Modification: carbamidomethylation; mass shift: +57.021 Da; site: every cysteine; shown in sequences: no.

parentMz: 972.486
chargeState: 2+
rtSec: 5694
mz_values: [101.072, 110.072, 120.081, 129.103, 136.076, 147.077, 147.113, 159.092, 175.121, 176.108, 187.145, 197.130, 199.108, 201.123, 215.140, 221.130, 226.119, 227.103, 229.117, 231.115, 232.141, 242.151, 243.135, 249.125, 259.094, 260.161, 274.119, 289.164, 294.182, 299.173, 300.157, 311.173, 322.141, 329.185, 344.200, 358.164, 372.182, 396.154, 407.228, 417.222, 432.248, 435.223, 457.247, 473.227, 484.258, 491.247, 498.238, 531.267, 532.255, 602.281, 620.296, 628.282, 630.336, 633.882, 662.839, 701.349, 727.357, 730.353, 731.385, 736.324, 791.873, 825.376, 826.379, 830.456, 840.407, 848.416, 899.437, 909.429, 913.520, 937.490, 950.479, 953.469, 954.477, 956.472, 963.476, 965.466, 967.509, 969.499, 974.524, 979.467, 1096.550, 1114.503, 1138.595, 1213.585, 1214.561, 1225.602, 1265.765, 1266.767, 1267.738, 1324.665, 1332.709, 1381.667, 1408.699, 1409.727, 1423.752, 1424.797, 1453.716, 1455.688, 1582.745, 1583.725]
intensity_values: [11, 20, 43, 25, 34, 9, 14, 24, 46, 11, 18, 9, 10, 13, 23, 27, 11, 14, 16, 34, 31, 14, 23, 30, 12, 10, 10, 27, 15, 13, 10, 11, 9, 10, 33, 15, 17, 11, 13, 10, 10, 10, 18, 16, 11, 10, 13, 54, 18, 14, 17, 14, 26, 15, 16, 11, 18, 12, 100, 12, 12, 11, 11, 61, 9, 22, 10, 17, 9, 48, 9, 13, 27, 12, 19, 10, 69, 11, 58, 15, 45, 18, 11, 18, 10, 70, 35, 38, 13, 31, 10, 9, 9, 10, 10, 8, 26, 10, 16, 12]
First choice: FTLEEVEEHVTVNQNR
Match probability: 99%
Modified residues: none
Bonds covered: 14 of 15
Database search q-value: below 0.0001
Species: Candida albicans
Neutral mass: 1942.957 Da
Order taken from the database: F1-T2
Matched peaks: 101.07 [imm. Q], 110.07 [imm. H], 120.08 [imm. F], 175.12 [y1], 187.15 [internal TL-CO], 197.13 [internal TL-H2O], 201.12 [internal VT], 215.14 [internal TL], 221.13 [a2], 229.12 [internal EV], 231.12 [b2-H2O], 243.14 [internal LE], 249.13 [b2], 259.09 [internal EE], 289.16 [y2], 344.20 [b3-H2O], 358.16 [internal EEV], 372.18 [internal LEE], 396.15 [internal EEH], 417.22 [y3], 473.23 [internal TLEE], 484.26 [y8^2], 491.25 [b4], 531.27 [y4], 602.28 [b5-H2O], 620.30 [b5], 630.34 [y5], 662.84 [y11^2], 701.35 [b6-H2O], 727.36 [y12^2], 731.39 [y6], 791.87 [y13^2], 830.46 [y7], 848.42 [b7], 950.48 [y8-NH3], 963.48 [p-H2O^2], 967.51 [y8], 1096.55 [y9], 1114.50 [b9], 1213.59 [b10], 1225.60 [y10], 1324.67 [y11], 1453.72 [y12], 1582.75 [y13]

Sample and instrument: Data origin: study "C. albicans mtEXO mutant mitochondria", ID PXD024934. The sample under study is from Candida albicans. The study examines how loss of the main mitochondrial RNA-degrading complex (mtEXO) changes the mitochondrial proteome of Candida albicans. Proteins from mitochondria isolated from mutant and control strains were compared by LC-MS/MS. Proteins were proteolysed with trypsin. Fragmentation by HCD; spectra measured on LTQ Orbitrap Elite.